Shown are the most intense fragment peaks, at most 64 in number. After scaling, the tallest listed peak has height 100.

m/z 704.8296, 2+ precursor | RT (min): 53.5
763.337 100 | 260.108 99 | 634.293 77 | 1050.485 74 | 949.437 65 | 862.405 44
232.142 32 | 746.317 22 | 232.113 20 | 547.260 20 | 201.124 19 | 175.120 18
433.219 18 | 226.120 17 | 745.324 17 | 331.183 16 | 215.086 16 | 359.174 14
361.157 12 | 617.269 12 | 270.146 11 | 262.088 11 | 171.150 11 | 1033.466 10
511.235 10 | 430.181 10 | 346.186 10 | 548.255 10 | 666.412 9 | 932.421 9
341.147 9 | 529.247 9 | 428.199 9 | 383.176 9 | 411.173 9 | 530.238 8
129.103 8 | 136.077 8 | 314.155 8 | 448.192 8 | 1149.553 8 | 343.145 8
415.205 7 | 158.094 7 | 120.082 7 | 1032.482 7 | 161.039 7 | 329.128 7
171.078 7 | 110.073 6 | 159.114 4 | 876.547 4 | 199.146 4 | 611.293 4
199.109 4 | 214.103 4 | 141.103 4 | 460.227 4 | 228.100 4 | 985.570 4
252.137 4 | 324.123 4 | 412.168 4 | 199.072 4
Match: C[+57.0215]VVTSVESNSNGR (confidence 99%)
Precursor error: +2.4 ppm | Matched intensity: 74% | Cleavages seen: 11 of 12 | From protein: Pleckstrin (PLEK, P08567) | Taxon: Homo sapiens | Precursor neutral mass: 1407.645 Da
Peak annotations: [(763.337, "y7"), (260.108, "b2"), (634.293, "y6"), (1050.485, "y10"), (949.437, "y9"), (862.405, "b8"), (232.142, "y2"), (746.317, "y7-NH3"), (232.113, "a2"), (547.260, "b5"), (201.124, "internal VT"), (175.120, "y1"), (433.219, "y4"), (745.324, "y7-H2O"), (331.183, "a3"), (359.174, "b3"), (617.269, "y6-NH3"), (171.150, "internal VV-CO"), (1033.466, "y10-NH3"), (346.186, "y3"), (932.421, "y9-NH3"), (529.247, "b5-H2O"), (530.238, "y5-NH3"), (1149.553, "y11"), (415.205, "y4-H2O"), (158.094, "y1-NH3"), (1032.482, "y10-H2O"), (199.146, "internal VV"), (460.227, "b4")]

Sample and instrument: The biological material was derived from Homo sapiens. Frag. method: HCD.